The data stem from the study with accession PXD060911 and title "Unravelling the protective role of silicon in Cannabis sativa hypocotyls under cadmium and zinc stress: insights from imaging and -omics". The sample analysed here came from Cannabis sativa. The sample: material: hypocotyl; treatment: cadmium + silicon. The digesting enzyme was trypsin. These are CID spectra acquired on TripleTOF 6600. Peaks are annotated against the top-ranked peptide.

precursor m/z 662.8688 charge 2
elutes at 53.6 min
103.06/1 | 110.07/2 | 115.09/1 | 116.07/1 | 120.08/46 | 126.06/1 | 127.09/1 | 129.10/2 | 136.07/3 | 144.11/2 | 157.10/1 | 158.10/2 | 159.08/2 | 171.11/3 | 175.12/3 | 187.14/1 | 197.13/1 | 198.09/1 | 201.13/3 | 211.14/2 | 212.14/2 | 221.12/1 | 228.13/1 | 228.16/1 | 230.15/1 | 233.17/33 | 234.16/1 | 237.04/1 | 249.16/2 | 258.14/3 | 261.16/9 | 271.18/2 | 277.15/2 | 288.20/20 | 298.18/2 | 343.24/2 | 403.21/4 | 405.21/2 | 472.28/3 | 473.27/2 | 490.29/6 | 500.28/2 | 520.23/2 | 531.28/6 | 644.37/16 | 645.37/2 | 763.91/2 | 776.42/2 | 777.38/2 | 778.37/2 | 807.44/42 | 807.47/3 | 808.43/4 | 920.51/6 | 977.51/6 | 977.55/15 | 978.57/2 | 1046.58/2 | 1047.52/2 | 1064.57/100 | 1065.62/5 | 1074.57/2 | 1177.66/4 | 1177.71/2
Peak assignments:
- 120.08: F immonium
- 136.07: Y immonium
- 171.11: int GL
- 175.12: y1
- 233.17: a2
- 258.14: int LSG
- 261.16: b2
- 271.18: y2-NH3
- 288.20: y2
- 405.21: b4
- 531.28: y4
- 644.37: y5
- 807.44: y6
- 920.51: y7
- 977.55: y8
- 1046.58: y9-H2O
- 1064.57: y9
- 1177.66: y10
Ranking:
#1 FLSGLYLQDLR - secure, 99%
Modifications: none | Chemical formula: C62H97N15O17 | Calculated monoisotopic mass: 1323.7187 Da | Intensity explained: 78% | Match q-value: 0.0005 | Precursor neutral mass: 1323.723 Da | Order not fixed by the main ion series: Q8-D9